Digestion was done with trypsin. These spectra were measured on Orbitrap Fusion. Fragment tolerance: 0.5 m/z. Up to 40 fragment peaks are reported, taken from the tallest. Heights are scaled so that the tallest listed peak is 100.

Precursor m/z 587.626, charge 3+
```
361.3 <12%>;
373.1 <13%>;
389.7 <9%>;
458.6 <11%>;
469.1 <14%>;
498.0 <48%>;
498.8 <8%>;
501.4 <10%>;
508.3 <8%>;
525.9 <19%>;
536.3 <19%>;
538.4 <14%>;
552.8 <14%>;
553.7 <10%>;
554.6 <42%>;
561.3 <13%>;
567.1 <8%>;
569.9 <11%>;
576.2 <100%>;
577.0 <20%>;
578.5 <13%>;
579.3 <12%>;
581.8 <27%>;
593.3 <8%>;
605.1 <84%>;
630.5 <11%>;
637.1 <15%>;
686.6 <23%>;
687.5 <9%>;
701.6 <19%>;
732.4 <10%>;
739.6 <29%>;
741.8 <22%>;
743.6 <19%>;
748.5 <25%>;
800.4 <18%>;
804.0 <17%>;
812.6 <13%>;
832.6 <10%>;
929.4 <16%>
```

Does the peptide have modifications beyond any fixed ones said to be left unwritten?
Modifications to report: none.

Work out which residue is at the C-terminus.
K = lysine.

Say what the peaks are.
y4 501.4
b5 538.4
prec-H2O³⁺ 581.8
y5 630.5
y6 701.6
y13²⁺ 748.5
b7 800.4
y14²⁺ 812.6
y7 832.6
b8 929.4

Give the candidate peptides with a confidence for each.
HQNASFDEMAEIIKK
Confidence: 0.99
Close rivals: -

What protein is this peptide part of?
UPF0210 protein B2M23_19310 (B2M23_19310, A0AAC9QXS4), residues 231 to 245 (other genes whose proteins hold it: 2).